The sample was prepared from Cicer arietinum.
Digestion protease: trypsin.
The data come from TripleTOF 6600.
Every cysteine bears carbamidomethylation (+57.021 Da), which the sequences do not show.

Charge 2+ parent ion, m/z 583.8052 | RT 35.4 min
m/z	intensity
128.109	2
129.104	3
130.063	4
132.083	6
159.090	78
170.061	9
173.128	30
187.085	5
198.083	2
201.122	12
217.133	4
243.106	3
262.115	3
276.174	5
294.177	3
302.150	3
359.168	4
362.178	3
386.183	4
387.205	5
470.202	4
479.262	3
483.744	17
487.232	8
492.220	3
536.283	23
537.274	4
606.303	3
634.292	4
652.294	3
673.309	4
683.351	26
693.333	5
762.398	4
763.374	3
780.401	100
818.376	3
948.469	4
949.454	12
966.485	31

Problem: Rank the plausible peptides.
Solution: SIWPFGGQFK
Estimated confidence: 0.99

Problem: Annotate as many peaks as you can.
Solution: 780.40 = y7, 159.09 = imm. W, 966.49 = y8, 173.13 = a2, 683.35 = y6, 536.28 = y5, 483.74 = y8 2+, 949.45 = y8-NH3, 201.12 = b2, 487.23 = internal PFGGQ, 387.21 = b3, 294.18 = y2, 763.37 = y7-NH3, 302.15 = internal PFG, 479.26 = y4

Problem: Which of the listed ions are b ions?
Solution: b2 and b3.

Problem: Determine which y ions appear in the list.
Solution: y2, y4, y5, y6, y7 and y8.